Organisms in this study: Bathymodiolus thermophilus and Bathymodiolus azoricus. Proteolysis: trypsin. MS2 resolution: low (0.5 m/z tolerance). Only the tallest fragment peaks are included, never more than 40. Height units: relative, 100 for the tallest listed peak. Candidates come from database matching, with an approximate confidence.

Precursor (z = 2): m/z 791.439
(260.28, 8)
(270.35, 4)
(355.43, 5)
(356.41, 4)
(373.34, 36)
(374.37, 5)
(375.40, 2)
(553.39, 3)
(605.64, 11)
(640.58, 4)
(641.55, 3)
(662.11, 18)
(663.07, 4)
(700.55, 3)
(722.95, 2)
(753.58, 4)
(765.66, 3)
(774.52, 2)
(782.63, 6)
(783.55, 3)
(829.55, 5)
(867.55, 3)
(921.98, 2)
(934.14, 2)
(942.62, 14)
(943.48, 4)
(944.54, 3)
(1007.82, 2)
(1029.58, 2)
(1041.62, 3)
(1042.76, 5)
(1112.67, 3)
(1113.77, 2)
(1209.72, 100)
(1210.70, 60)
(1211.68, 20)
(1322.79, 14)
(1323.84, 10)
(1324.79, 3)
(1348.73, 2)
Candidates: {"MKIPAVLEFYGVSK": "99%"}
PTMs: none
Explained intensity: 83%
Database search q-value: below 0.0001
Order not fixed by the main ion series: M1-K2, Y10-V12, S13-K14
Ion assignments:
y5 553.39
y6 +F 700.55
y7 +E 829.55
y8 +L 942.62
y9 +V 1041.62
y10 +A 1112.67
y11 +P 1209.72
y11 2+ 605.64
y12 +I 1322.79
y12 2+ 662.11
b2 +MK 260.28
b3 +I 373.34
b6 +PAV 640.58
b7 +L 753.58
b9 +EF 1029.58
b12 +YGV 1348.73
b3-H2O 355.43
p-H2O 2+ 782.63
b3 isotope 374.37
y8 isotope 943.48
y10 isotope 1113.77
y11 isotope 1210.70
y12 isotope 1323.84